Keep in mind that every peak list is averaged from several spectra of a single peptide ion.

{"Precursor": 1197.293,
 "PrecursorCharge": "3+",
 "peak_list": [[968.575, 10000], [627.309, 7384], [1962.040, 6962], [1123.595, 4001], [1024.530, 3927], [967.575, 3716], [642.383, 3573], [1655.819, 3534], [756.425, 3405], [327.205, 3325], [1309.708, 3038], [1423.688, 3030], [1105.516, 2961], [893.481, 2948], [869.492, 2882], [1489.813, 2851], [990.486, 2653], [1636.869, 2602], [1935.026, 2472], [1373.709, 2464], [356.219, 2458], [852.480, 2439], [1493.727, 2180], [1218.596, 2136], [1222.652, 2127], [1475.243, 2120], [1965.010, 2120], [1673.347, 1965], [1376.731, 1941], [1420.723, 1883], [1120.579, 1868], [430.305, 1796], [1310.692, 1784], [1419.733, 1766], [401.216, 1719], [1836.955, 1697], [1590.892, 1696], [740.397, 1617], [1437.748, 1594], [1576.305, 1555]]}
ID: VLNIAYGIDRNFLFGAAVSMQSVVMHNPDLAVK
Match confidence: 90%
Modified residues: none
Monoisotopic mass: 3588.8585 Da
Explained intensity: 44%
Cleavages seen: 15 of 32
Order taken from the database: V1-N3, I4-I8, D9-F12, G15-V18, S19-M20, P28-D29, L30-K33
Peak annotations: 327.205 b3; 430.305 y4; 642.383 y6; 756.425 y7; 893.481 y8; 1024.530 y9; 1123.595 y10; 1222.652 y11; 1309.708 y12; 1310.692 y12 13C; 1373.709 y25^2+; 1376.731 b12; 1419.733 y13-H2O; 1420.723 y13-NH3; 1437.748 y13; 1489.813 b13; 1636.869 b14; 1655.819 y15; 1935.026 b18

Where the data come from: Taxon: Escherichia coli. Dissociation method: HCD.